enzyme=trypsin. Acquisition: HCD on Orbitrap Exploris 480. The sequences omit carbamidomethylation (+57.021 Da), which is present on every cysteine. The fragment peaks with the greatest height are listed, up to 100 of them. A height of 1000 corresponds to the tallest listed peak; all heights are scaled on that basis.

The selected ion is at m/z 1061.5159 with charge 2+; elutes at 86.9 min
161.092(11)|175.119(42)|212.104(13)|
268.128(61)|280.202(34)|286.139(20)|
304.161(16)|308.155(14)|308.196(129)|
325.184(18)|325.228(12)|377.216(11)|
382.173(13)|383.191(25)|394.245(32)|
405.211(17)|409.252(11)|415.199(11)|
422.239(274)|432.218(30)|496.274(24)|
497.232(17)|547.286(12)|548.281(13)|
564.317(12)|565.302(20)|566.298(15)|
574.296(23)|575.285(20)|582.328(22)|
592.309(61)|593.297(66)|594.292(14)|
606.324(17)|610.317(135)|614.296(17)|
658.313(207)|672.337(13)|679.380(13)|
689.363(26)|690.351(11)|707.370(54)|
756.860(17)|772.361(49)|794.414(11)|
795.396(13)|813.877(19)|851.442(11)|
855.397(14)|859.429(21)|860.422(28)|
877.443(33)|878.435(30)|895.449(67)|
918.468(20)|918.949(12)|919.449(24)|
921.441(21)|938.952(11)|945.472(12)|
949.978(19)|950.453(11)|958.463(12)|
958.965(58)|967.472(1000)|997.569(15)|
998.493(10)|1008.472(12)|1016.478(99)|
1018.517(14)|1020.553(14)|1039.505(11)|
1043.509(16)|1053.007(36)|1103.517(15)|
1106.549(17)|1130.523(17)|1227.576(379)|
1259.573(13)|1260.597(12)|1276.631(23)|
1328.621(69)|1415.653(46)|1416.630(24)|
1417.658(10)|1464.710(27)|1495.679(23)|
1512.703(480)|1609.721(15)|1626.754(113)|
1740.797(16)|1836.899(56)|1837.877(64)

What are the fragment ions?
y1	175.119
y2	304.161
y3	432.218
y5	658.313
y6	772.361
y8	1016.478
y9	1130.523
y10	1227.576
y10^2+	614.296
y11	1328.621
y12	1415.653
y13	1512.703
y13^2+	756.860
y14	1626.754
y14^2+	813.877
y16	1836.899
y16^2+	918.949
y17^2+	967.472
b3	286.139
b4	383.191
b5	496.274
b6	610.317
b7	707.370
b8	794.414
b9	895.449
b11	1106.549
b14	1464.710
y3-NH3	415.199
y13-NH3	1495.679
y14-NH3	1609.721
y17-H2O^2+	958.463
y17-NH3^2+	958.965
b3-H2O	268.128
b6-H2O	592.309
b6-NH3	593.297
b7-H2O	689.363
b7-NH3	690.351
b9-H2O	877.443
b9-NH3	878.435
a2	161.092
a6	582.328
a7	679.380
precursor-NH3^2+	1053.007
int. NP	212.104
int. PPI	308.196
int. PIN	325.184
int. PPIN	422.239
int. PSTPN	497.232
int. PSTPNP	594.292
int. PPINPS	606.324
y16^2+ 13C	919.449

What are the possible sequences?
STPPINPSTPNPFNPEQER 0.99

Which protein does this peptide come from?
Band 7 domain-containing protein (RL4077, Q1MBW7, Rhizobium johnstonii), residues 328 to 346 (shared; other genes: 6).

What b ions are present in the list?
b3, b4, b5, b6, b7, b8, b9, b11 and b14.